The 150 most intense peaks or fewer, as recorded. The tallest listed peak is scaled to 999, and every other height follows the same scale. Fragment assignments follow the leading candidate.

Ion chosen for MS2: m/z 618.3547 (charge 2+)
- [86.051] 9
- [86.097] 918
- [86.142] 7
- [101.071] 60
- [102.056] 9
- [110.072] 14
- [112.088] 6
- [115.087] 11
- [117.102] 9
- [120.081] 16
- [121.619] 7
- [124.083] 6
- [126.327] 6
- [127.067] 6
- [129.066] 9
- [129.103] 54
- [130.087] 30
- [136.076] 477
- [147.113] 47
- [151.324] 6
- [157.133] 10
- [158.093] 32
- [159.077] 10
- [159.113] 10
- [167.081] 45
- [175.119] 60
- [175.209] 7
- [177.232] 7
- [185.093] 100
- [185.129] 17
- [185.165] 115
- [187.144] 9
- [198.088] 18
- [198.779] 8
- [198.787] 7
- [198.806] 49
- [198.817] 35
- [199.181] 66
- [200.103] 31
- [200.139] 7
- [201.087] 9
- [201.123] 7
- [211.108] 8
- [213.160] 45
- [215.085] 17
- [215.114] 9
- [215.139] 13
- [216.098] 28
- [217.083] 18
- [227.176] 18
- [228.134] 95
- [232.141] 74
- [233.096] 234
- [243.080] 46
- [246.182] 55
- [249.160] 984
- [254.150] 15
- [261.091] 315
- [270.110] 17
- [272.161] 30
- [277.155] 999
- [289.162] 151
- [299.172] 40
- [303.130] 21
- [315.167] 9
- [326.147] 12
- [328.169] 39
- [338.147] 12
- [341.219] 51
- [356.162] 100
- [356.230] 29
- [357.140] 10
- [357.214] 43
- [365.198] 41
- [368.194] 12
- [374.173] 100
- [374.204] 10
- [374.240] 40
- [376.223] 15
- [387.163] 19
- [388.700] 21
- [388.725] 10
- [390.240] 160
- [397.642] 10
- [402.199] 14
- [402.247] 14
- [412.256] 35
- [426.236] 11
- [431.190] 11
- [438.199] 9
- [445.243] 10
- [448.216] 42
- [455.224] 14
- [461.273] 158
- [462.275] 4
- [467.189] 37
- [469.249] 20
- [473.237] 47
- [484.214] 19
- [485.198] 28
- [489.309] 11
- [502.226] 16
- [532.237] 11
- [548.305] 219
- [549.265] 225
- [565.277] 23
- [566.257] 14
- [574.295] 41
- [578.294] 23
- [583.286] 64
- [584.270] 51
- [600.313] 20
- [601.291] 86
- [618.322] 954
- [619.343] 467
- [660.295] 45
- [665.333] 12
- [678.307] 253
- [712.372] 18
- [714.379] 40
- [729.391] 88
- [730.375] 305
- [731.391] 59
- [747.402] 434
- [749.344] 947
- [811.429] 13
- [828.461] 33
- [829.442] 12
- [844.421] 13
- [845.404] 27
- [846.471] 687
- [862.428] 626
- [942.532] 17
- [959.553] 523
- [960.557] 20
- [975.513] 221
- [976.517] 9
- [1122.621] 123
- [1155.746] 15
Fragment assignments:
ion	m/z
y1	147.113
y2	246.182
y3	374.240
y4	461.273
y5	548.305
y7	747.402
y7++	374.204
y8	846.471
y9	959.553
y10	1122.621
b2	277.155
b3	390.240
b4	489.309
y1-H2O	129.103
y1-NH3	130.087
y3-H2O	356.230
y3-NH3	357.214
y7-H2O	729.391
y7-NH3	730.375
y7-H2O++	365.198
y8-H2O	828.461
y8-NH3	829.442
y9-NH3	942.532
a2	249.160
int AS	159.077
int IV-CO	185.165
int SQ-H2O	198.088
int QA	200.103
int VQ-CO	200.139
int IV	213.160
int SQ	216.098
int VQ	228.134
int VQA	299.172
int SSQ	303.130
int SQV	315.167
int IVQ	341.219
int YIV	376.223
int SSQV	402.199
int IVQA	412.256
L/I immonium	86.097
Q immonium	101.071
Y immonium	136.076
y4 M+1	462.275
y9 M+1	960.557
Sequence: IYIVQASSQVK
Assignment confidence: 0.99
Mods: none | Calculated mass: 1234.6921 Da | Precursor mass error: +2.2 ppm | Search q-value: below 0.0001 | Order taken from the database: Q5-A6
Probable second peptide in the scan: EMIIAETSEGR/2 at m/z 618.30, with y1 175.119, y2 232.141, b2 261.091, b3 374.173, y4 448.216, y5 549.265, y6 678.307, y7 749.344, y8 862.428, y9 975.513

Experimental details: Experimental condition: organism: Treponema phagedenis; material: cell pellet. Digested with trypsin. Run on Q Exactive.